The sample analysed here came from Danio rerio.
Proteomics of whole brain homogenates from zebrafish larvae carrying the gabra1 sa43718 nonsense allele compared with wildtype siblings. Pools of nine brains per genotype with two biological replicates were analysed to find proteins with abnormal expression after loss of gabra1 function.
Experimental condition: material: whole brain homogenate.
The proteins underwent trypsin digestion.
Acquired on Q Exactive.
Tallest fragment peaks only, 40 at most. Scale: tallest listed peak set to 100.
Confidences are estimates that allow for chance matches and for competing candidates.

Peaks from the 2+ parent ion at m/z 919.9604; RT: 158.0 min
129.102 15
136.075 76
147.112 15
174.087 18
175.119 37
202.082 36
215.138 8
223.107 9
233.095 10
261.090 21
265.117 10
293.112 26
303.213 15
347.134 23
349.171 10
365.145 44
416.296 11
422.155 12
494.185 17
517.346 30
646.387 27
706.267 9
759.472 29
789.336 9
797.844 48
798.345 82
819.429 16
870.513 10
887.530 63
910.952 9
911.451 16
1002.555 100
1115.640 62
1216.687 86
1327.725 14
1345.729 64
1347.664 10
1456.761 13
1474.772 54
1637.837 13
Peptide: NSYEETLDQLETLKR
Posterior probability: 0.99
Other possibilities: none in contention
PTMs: none
Chemical formula: C78H127N21O30
Theoretical neutral mass: 1837.9058 Da
Error: +0.3 ppm
Cleavages seen: 13 of 14
Neutral mass: 1837.906 Da
Peak assignments:
Y immonium 136.08
a2 174.09
y1 175.12
b2 202.08
TL internal 215.14
YE-CO internal 265.12
YE internal 293.11
y2 303.21
b3-H2O 347.13
b3 365.15
y3 416.30
YEE internal 422.16
b4 494.19
y4 517.35
y5 646.39
b6-H2O 706.27
y6 759.47
y13 2+ 819.43
y7 887.53
p-H2O 2+ 910.95
p-NH3 2+ 911.45
y8 1002.56
y9 1115.64
y10 1216.69
y11-H2O 1327.73
y11 1345.73
y12-H2O 1456.76
y12 1474.77
y13 1637.84